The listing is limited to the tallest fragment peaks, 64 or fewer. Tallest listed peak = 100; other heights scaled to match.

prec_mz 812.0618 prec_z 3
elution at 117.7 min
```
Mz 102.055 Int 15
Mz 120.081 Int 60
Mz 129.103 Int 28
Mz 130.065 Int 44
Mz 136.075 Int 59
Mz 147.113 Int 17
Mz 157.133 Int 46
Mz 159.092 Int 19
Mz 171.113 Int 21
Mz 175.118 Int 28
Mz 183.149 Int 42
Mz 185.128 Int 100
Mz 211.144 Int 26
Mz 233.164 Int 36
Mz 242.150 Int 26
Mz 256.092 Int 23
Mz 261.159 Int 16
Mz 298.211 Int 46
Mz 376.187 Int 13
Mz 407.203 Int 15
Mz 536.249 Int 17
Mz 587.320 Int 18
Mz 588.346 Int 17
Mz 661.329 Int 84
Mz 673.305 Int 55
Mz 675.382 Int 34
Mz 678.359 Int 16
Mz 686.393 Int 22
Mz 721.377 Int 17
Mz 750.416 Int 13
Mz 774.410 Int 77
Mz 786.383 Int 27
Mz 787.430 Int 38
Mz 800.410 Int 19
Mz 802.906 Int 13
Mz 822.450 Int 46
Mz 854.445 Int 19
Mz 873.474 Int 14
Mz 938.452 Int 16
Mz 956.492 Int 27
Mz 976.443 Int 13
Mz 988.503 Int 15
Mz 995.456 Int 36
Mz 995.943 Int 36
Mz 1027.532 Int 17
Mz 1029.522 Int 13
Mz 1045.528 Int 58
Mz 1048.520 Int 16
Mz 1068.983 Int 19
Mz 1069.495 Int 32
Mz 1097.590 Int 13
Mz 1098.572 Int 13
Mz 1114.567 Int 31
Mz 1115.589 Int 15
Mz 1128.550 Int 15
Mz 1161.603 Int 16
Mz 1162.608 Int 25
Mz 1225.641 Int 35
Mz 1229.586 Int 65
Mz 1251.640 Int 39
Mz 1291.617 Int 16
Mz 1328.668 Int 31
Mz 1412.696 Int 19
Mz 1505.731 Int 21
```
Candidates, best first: {"LALFDC(+57.02)DGTLVDSAGLIHETMR": 0.99}
Monoisotopic mass: 2433.1668 Da | Explained intensity: 38%
Labelled peaks: 102.055 = E immonium, 120.081 = F immonium, 157.133 = a2, 175.118 = y1, 185.128 = b2, 242.150 = internal-AGL, 298.211 = b3, 376.187 = internal-LFD, 407.203 = y3, 536.249 = y4, 673.305 = y5, 721.377 = y13^2, 786.383 = y6, 800.410 = y15^2, 956.492 = y8, 995.456 = y18^2, 1027.532 = y9, 1068.983 = y19^2, 1114.567 = y10, 1229.586 = y11, 1328.668 = y12

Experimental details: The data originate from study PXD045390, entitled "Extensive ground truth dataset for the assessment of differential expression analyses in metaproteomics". Digestion protease: trypsin. How were the spectra acquired? On Orbitrap Exploris 480, using HCD.